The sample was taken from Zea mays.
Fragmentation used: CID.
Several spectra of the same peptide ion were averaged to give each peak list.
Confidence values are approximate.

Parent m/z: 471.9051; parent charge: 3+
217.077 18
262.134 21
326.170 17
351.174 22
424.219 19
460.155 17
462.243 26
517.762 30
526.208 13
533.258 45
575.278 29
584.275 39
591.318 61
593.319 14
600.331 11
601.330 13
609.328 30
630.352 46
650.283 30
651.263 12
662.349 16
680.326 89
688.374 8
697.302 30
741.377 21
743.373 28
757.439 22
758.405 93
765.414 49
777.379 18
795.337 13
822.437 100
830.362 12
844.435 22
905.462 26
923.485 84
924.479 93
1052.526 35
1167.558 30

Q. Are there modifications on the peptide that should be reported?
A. No modification to report.

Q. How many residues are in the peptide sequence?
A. It has 13 residues.

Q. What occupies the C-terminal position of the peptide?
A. Lysine, symbol K.

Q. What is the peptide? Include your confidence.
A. FVDETGGVHPLDK
Conf.: 0.99

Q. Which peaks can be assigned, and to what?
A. 262.13 [y2] | 326.17 [internal-PLD] | 351.17 [internal-GGVH] | 462.24 [y9²⁺] | 517.76 [y10-H2O²⁺] | 575.28 [y11-H2O²⁺] | 584.28 [y11²⁺] | 591.32 [y5-H2O] | 609.33 [y5] | 765.41 [y7] | 822.44 [y8] | 905.46 [y9-H2O] | 923.49 [y9] | 924.48 [y9 13C] | 1052.53 [y10] | 1167.56 [y11]